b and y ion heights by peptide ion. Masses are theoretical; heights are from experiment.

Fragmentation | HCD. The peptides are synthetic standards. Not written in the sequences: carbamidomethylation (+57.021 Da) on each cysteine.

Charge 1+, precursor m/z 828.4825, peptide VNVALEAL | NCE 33
* 132.102 / 4.0 y1
* 203.139 / 6.0 y2
* 214.119 / 100.0 b2
* 313.187 / 78.0 b3
* 332.182 / 3.0 y3
* 384.224 / 36.0 b4
* 445.266 / 2.0 y4
* 497.308 / 9.0 b5
* 626.351 / 6.0 b6
* 697.388 / 2.0 b7

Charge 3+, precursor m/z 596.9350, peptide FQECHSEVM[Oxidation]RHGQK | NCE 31
* 147.113 / 5.0 y1
* 275.171 / 1.0 y2
* 276.134 / 35.0 b2
* 332.193 / 5.0 y3
* 405.177 / 5.0 b3
* 436.232 / 5.0 y7^2
* 459.674 / 1.0 b7^2
* 469.252 / 2.0 y4
* 509.208 / 1.0 b8^2
* 544.269 / 8.0 y9^2
* 612.799 / 14.0 y10^2
* 625.353 / 1.0 y5
* 692.814 / 26.0 y11^2
* 702.266 / 2.0 b5
* 729.306 / 2.0 b11^2
* 757.335 / 100.0 y12^2
* 821.365 / 16.0 y13^2
* 821.846 / 18.0 b13^2
* 871.457 / 1.0 y7
* 918.341 / 3.0 b7
* 1087.531 / 2.0 y9

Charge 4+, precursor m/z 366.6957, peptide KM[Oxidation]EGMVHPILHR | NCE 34
* 156.593 / 8.0 y2^2
* 175.119 / 100.0 y1
* 213.135 / 5.0 y3^2
* 231.604 / 1.0 b4^2
* 258.157 / 7.0 y6^3
* 276.138 / 5.0 b2
* 312.178 / 51.0 y2
* 318.203 / 35.0 y5^2
* 334.860 / 2.0 y8^3
* 386.732 / 21.0 y6^2
* 405.180 / 3.0 b3
* 415.188 / 6.0 b7^2
* 425.262 / 64.0 y3
* 436.267 / 3.0 y7^2
* 462.202 / 8.0 b4
* 463.715 / 2.0 b8^2
* 501.787 / 4.0 y8^2
* 520.257 / 1.0 b9^2
* 530.298 / 9.0 y9^2
* 538.346 / 27.0 y4
* 593.242 / 5.0 b5
* 594.819 / 3.0 y10^2
* 635.399 / 83.0 y5
* 692.311 / 7.0 b6
* 772.458 / 6.0 y6
* 829.370 / 2.0 b7

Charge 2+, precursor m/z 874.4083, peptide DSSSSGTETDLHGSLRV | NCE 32
* 203.066 / 20.0 b2
* 274.187 / 13.0 y2
* 290.098 / 8.0 b3
* 377.130 / 4.0 b4
* 387.271 / 10.0 y3
* 474.303 / 17.0 y4
* 499.275 / 7.0 y9^2
* 531.325 / 100.0 y5
* 563.796 / 6.0 y10^2
* 614.320 / 9.0 y11^2
* 622.231 / 5.0 b7
* 642.831 / 22.0 y12^2
* 668.384 / 76.0 y6
* 686.347 / 29.0 y13^2
* 729.863 / 23.0 y14^2
* 773.379 / 20.0 y15^2
* 781.468 / 54.0 y7
* 815.869 / 9.0 b16^2
* 816.895 / 16.0 y16^2
* 852.322 / 2.0 b9
* 896.495 / 31.0 y8
* 967.349 / 3.0 b10
* 997.543 / 48.0 y9
* 1126.585 / 31.0 y10
* 1217.492 / 8.0 b12
* 1227.633 / 18.0 y11
* 1274.513 / 3.0 b13
* 1284.654 / 32.0 y12
* 1371.686 / 17.0 y13